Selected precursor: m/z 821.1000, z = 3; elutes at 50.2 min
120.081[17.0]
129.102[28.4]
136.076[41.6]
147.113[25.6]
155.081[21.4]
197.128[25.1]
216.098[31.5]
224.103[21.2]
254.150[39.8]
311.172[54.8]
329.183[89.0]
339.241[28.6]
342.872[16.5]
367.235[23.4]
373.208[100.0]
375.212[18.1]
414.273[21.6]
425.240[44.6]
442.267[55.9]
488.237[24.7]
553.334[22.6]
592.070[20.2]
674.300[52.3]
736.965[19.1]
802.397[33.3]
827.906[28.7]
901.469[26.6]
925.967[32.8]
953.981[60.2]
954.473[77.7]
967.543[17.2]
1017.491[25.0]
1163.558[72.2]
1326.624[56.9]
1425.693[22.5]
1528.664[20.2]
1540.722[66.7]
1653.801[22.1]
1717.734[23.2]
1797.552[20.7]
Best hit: ISQIIGPVIDVYFDVKGEDPEK
Confidence: 99%
Could also be: -
Formula: C113H177N25O36
Mass error: -0.3 ppm
Explained intensity: 73%
Bond coverage: 14 of 21
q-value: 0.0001
Organism: Prevotella intermedia
Precursor neutral mass: 2460.278 Da
Order not shown by the fragments: I1-Q3, G6-V8, F13-D14, G17-E18, P20-E21
Interpreted peaks:
ion	m/z
y3	373.208
b3	329.183
y10	1163.558
y13	1540.722
y17²⁺	953.981
y11	1326.624
b4	442.267
b3-H2O	311.172
y6	674.300
b4-NH3	425.240
immonium Y	136.076
internal GPV	254.150
y7	802.397
internal SQ	216.098
y1-H2O	129.102
y8	901.469
y1	147.113
internal PV	197.128
y4	488.237
internal IGPV	367.235
y12	1425.693
y14	1653.801
a4	414.273
internal GP	155.081
immonium F	120.081

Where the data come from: The sample comes from Prevotella intermedia ATCC 25611 = DSM 20706. Prevotella intermedia was fractionated into membrane, soluble, detergent-extracted inner membrane and outer membrane vesicle samples to characterise its O-glycoproteome. Some membrane and vesicle samples were partially deglycosylated with trifluoromethanesulfonic acid. Proteins were separated by SDS-PAGE into 12 gel segments, digested and analysed by LC-MS/MS. Experimental condition: strain: ATCC 25611. Peptides were generated by digestion with trypsin. The measurements were made on Orbitrap Fusion Lumos.